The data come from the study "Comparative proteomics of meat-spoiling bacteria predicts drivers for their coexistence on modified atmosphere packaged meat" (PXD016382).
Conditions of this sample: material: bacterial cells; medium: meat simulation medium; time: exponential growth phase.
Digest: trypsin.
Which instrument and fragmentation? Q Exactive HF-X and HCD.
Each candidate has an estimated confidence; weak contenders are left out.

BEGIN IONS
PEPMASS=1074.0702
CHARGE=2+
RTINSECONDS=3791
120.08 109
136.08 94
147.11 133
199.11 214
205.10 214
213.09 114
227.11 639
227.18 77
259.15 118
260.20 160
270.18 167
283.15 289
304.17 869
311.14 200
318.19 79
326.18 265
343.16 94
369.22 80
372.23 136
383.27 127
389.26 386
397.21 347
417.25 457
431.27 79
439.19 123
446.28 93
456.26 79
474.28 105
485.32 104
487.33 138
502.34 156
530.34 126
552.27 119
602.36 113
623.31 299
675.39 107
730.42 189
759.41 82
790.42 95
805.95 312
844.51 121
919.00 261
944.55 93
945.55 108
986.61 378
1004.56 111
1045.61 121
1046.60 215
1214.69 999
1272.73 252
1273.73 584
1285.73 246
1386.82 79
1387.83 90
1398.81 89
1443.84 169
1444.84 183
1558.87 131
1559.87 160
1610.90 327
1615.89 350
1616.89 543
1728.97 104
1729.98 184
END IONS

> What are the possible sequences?
YFPEPDLAPITIDQTWIK
Est. probability: 99%

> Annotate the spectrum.
120.08 (immonium F) | 136.08 (immonium Y) | 147.11 (y1) | 260.20 (y2) | 283.15 (a2) | 311.14 (b2) | 326.18 (PDL internal) | 397.21 (PDLA internal) | 439.19 (PEPD internal) | 446.28 (y3) | 552.27 (PEPDL internal) | 623.31 (PEPDLA internal) | 675.39 (y5) | 790.42 (y6) | 805.95 (y14++) | 919.00 (y16++) | 1004.56 (y8) | 1214.69 (y10) | 1285.73 (y11) | 1398.81 (y12) | 1610.90 (y14)

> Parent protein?
Aspartyl/glutamyl-tRNA(Asn/Gln) amidotransferase subunit B (gatB, A0ABM9V7C8, Leuconostoc gasicomitatum), residues 274 to 291.

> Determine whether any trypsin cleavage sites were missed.
Zero missed sites.

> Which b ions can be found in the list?
b2.

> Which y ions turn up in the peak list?
y1, y2, y3, y5, y6, y8, y10, y11, y12, y14 and y16.